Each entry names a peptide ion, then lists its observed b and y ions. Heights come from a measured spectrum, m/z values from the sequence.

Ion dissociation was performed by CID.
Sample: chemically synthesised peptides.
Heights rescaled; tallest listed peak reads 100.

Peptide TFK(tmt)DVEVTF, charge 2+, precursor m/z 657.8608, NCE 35
249.123  2 b2
267.134  15 y2
366.202  3 y3
410.742  1 b5 2+
475.263  6 b6 2+
495.245  6 y4
524.797  32 b7 2+
533.803  1 y7 2+
575.321  100 b8 2+
594.313  3 y5
606.381  7 b3
607.337  4 y8 2+
709.340  2 y6
721.408  3 b4
820.477  9 b5
949.519  11 b6
1048.588  32 b7
1066.598  1 y7
1149.635  1 b8

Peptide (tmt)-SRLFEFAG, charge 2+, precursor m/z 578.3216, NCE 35
294.145  3 y3
317.202  1 b1
367.232  11 b4 2+
423.187  29 y4
431.753  100 b5 2+
473.303  8 b2
505.287  60 b6 2+
540.806  100 b7 2+
570.256  4 y5
586.387  1 b3
733.456  4 b4
839.441  2 y7
862.498  14 b5
1009.567  10 b6

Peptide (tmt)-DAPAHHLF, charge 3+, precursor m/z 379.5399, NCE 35
166.086  33 y1
277.148  8 y4 2+
279.170  17 y2
312.666  3 y5 2+
345.197  30 b1
361.195  21 b5 2+
396.711  43 y7 2+
416.229  47 y3
429.725  100 b6 2+
486.267  64 b7 2+
513.287  1 b3
553.288  11 y4
584.324  8 b4
624.325  6 y5
721.378  13 y6

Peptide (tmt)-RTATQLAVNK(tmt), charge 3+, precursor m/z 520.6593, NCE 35
193.639  2 b1 2+
244.163  2 b2 2+
245.663  1 y2 2+
279.682  1 b3 2+
295.197  2 y3 2+
330.716  4 y4 2+
376.276  64 y1
386.271  7 b1
387.258  1 y5 2+
394.235  19 b5 2+
450.777  57 b6 2+
486.295  100 b7 2+
487.319  22 b2
490.319  79 y2
501.811  28 y7 2+
535.830  37 b8 2+
537.329  17 y8 2+
558.356  2 b3
587.853  4 y9 2+
589.387  41 y3
592.851  34 b9 2+
659.404  5 b4
660.424  31 y4
773.508  7 y5
787.462  6 b5
900.546  5 b6
901.567  3 y6
971.584  8 b7
1070.652  2 b8

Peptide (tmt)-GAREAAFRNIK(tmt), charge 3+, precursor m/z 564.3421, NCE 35
257.669  3 b3 2+
287.192  4 b1
322.190  1 b4 2+
358.229  4 b2
376.276  32 y1
380.256  3 y4 2+
393.227  1 b6 2+
453.790  4 y5 2+
466.761  3 b7 2+
489.360  19 y2
514.330  14 b3
524.827  82 y7 2+
544.812  100 b8 2+
589.348  7 y8 2+
601.833  11 b9 2+
603.403  35 y3
643.372  16 b4
658.375  15 b10 2+
667.399  27 y9 2+
702.917  3 y10 2+
714.410  4 b5
759.504  72 y4
785.447  3 b6
932.515  3 b7

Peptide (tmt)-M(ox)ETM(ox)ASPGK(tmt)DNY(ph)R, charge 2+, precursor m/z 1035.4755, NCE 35
506.248  3 b2
532.192  15 y3
607.296  2 b3
647.219  2 y4
825.368  3 b5
912.400  6 b6
948.420  2 b12 2+
1004.476  100 y5
1009.453  4 b7
1061.498  8 y6
1158.551  12 y7
1245.583  3 y8
1316.620  2 y9
1423.733  1 b9
1538.760  7 b10
1564.703  2 y11

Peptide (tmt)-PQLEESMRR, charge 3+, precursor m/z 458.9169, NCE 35
166.114  3 y2 2+
175.119  46 y1
231.634  7 y3 2+
275.150  88 y4 2+
327.223  3 b1
331.220  20 y2
339.671  100 y5 2+
404.193  8 y6 2+
455.282  2 b2
462.261  2 y3
524.764  7 y8 2+
549.293  19 y4
568.366  61 b3
600.816  98 b8 2+
678.335  8 y5
697.408  80 b4
807.378  2 y6
826.451  32 b5
913.483  3 b6
1044.523  3 b7

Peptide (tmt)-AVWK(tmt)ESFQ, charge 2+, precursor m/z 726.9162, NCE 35
294.145  1 y2
301.207  20 b1
400.276  35 b2
472.310  21 b4 2+
527.282  1 y6 2+
536.831  59 b5 2+
576.816  2 y7 2+
580.347  36 b6 2+
586.355  10 b3
653.882  100 b7 2+
867.477  18 y5
943.613  4 b4
1053.557  36 y6
1072.656  2 b5
1152.625  21 y7
1159.688  3 b6
1306.756  3 b7

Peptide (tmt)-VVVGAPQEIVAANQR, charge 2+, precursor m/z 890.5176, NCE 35
329.239  29 b1
417.220  2 y3
428.307  39 b2
488.258  4 y4
527.375  30 b3
559.295  10 y5
563.304  2 y10 2+
584.397  39 b4
627.333  10 y12 2+
655.434  50 b5
658.363  7 y6
771.447  14 y7
880.545  5 b7
900.490  3 y8
1009.588  12 b8
1028.548  3 y9
1122.672  10 b9
1125.601  100 y10
1196.638  17 y11
1221.740  13 b10
1253.660  76 y12
1292.778  8 b11
1352.728  43 y13
1363.815  5 b12
1451.797  45 y14
1477.858  2 b13
1605.916  3 b14